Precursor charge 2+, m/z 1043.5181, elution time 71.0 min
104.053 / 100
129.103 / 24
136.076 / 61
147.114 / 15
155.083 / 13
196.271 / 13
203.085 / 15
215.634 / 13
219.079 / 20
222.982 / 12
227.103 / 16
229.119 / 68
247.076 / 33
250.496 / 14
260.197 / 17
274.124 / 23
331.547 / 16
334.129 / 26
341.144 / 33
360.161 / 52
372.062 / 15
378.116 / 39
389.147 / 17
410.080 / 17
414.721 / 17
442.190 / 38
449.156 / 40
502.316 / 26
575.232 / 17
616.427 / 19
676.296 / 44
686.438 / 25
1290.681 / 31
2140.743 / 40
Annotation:
104.053 → imm(M)
129.103 → y(1)-H2O
136.076 → imm(Y)
147.114 → y(1)
203.085 → internal MA
219.079 → internal DM-CO
227.103 → internal PE
229.119 → b(2)
247.076 → internal DM
260.197 → y(2)
274.124 → internal MAA
334.129 → internal MMA
341.144 → internal PEN
360.161 → b(3)
378.116 → internal DMM
449.156 → internal DMMA
502.316 → y(4)
676.296 → internal PENTYA
686.438 → y(6)
1290.681 → y(11)
Best match: IDMMAAYPENTYAIIELK (highly likely, 90%)
Formula: C94H148N20O29S2
Calculated mass: 2085.0163 Da
Intensity explained: 73%
Observed mass: 2085.022 Da
Order taken from the database: I1-D2, M4-Y7, P8-Y12, A13-I14, I15-E16

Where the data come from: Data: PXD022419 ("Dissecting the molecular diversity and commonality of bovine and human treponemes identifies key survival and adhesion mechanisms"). Experimental condition: material: cell pellet. The proteins had been digested by trypsin. Instrument of acquisition: Q Exactive.